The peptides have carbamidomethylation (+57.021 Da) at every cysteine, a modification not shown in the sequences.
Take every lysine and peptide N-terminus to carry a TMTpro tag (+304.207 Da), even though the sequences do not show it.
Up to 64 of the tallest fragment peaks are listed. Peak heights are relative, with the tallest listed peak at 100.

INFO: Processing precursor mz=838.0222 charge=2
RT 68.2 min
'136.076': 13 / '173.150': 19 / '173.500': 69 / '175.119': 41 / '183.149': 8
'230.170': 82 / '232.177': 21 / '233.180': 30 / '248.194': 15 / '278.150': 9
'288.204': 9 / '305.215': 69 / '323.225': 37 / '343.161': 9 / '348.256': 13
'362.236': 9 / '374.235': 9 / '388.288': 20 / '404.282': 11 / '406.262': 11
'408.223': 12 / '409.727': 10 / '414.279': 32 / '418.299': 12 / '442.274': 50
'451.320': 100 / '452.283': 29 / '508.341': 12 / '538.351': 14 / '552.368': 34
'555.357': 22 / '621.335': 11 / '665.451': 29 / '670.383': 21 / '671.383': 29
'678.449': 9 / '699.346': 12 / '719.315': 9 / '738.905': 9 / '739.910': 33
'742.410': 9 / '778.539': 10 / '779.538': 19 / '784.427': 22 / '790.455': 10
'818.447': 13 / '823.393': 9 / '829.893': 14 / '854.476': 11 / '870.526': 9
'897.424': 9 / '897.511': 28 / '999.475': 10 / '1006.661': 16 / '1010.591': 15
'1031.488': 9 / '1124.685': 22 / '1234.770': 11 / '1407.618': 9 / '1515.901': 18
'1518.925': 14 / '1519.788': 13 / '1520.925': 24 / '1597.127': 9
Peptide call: HLDNLLLTK, 0.99
Monoisotopic mass: 1674.0325 Da | Precursor mass error: -1.6 ppm | Matched intensity: 33% | Protein match: Phosphatidylinositol 3-kinase catalytic subunit type 3 (Pik3c3, O88763) | Residues: 745-753 | Species: Rattus norvegicus | Residues the ladder does not order: none
Fragment assignments: 305.215 tag ion | 343.161 internal-LDN | 414.279 a(1) | 442.274 b(1) | 451.320 y(1) | 552.368 y(2) | 555.357 b(2) | 665.451 y(3) | 670.383 b(3) | 778.539 y(4) | 784.427 b(4) | 897.511 b(5) | 1010.591 b(6)

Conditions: The biological material was derived from Rattus norvegicus. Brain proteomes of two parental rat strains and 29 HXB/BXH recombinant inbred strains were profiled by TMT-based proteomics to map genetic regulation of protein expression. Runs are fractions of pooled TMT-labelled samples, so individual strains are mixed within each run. Sample details: material: whole brain. For digestion, trypsin was used. Acquisition: HCD on Orbitrap Fusion.